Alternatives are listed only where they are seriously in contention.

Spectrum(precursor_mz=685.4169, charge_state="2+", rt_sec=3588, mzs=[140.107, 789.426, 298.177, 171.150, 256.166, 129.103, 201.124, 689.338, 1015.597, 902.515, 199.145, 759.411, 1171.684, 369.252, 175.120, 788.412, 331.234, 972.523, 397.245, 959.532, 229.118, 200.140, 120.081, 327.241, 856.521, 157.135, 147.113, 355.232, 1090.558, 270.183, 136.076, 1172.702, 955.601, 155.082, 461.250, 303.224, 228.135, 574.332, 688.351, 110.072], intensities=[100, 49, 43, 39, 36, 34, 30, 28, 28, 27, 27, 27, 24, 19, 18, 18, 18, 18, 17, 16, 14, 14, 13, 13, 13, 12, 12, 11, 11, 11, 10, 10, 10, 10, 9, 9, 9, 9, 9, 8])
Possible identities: {"VVGVLLGSWQK[Propionyl]K": 0.90}
Mods: propionylation on K11; Molecular formula: C65H108N16O16; Calculated mass: 1368.8129 Da; Mass error: +4.6 ppm; Share of listed intensity explained: 42%; Cleavages seen: 7 of 11; Protein match: 26S proteasome non-ATPase regulatory subunit 7 (PSMD7, P51665); Residues: 35-46; Taxon: Homo sapiens; Precursor neutral mass: 1368.819 Da; Order not fixed by the main ion series: G7-Q10
Fragment annotation: 129.103 y1-H2O | 147.113 y1 | 171.150 a2 | 199.145 b2 | 256.166 b3 | 270.183 internal GVL | 327.241 a4 | 331.234 y2 | 355.232 b4 | 369.252 internal VGVL | 789.426 y6 | 902.515 y7 | 1015.597 y8 | 1171.684 y10

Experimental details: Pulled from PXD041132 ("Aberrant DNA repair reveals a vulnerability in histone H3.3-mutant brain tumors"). The analysed material came from Homo sapiens. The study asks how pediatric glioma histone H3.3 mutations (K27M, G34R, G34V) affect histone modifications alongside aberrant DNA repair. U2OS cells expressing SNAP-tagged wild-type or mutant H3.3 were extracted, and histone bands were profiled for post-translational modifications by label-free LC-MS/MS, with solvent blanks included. Recorded for this sample: strain: U2OS; material: cells (histone gel bands from total extract). enzyme=trypsin. These are HCD spectra acquired on Q Exactive HF.